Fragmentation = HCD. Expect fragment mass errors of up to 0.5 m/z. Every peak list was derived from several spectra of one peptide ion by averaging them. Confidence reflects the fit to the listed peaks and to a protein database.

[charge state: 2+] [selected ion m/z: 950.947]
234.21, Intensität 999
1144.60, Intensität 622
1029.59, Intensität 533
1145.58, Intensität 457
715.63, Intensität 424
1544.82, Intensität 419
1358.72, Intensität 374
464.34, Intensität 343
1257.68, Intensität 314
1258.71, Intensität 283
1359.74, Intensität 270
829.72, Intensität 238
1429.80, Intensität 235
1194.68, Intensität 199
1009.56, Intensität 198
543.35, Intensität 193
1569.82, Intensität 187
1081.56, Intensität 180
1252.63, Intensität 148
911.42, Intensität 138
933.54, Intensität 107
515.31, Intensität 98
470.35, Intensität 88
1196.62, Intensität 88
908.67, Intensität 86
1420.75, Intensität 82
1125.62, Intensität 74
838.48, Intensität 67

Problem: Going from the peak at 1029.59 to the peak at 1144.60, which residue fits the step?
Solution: The spacing of 115.01 matches aspartate (D), whose residue mass is 115.03.

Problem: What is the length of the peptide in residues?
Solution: The peptide is 18 residues long.

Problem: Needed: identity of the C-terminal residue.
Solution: K = lysine.

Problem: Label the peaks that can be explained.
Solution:
234.21	y2
464.34	y4
515.31	a6 or y9^2+
543.35	b6
715.63	y13^2+
829.72	y15^2+
1009.56	b10
1029.59	y9
1144.60	y10
1145.58	y10 M+1
1194.68	b12
1257.68	y11
1258.71	y11 M+1
1358.72	y12
1359.74	y12 M+1
1420.75	b14-NH3
1429.80	y13
1544.82	y14

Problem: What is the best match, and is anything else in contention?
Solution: DGAIDATIDHANGWMVSK - 0.99

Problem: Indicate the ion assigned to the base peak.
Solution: The ion observed at m/z 234.21 is y2. It represents the last 2 residues (SK), charge 1+.

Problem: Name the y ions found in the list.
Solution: y2, y4, y9, y10, y11, y12, y13, y14 and y15.